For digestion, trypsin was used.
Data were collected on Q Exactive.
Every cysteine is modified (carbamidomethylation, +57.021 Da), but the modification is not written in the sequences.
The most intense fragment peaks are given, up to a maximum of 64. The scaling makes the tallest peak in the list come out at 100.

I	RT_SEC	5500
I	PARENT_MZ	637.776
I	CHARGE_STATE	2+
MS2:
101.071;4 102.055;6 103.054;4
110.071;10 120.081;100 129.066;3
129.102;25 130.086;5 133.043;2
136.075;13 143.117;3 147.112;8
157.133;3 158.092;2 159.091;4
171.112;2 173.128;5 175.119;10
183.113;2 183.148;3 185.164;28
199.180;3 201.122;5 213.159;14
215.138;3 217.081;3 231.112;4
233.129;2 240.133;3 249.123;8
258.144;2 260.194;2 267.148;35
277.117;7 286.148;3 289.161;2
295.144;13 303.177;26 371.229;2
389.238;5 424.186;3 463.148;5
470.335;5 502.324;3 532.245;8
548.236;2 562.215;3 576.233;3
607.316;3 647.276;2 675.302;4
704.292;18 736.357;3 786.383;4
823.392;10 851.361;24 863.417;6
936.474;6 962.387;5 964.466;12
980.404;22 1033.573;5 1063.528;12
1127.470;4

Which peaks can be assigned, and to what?
175.119,y1
303.177,y2
532.245,y4
647.276,y5
704.292,y6
851.361,y7
980.404,y8
1127.470,y9
295.144,b2
424.186,b3
158.092,y1-NH3
286.148,y2-NH3
962.387,y8-H2O
267.148,a2
249.123,internal FE-CO
277.117,internal FE
101.071,imm. Q
102.055,imm. E
120.081,imm. F

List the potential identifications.
FFEFGDNDQR
Posterior probability: 99%
Other possibilities: -

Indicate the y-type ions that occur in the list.
y1, y2, y4, y5, y6, y7, y8 and y9.

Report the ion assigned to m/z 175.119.
The peak at m/z 175.119 is the ion y1, which here means the last residue (R), charge 1+.

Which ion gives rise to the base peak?
m/z 120.081 is due to imm. F, that is, the immonium ion of phenylalanine.

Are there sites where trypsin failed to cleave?
Zero.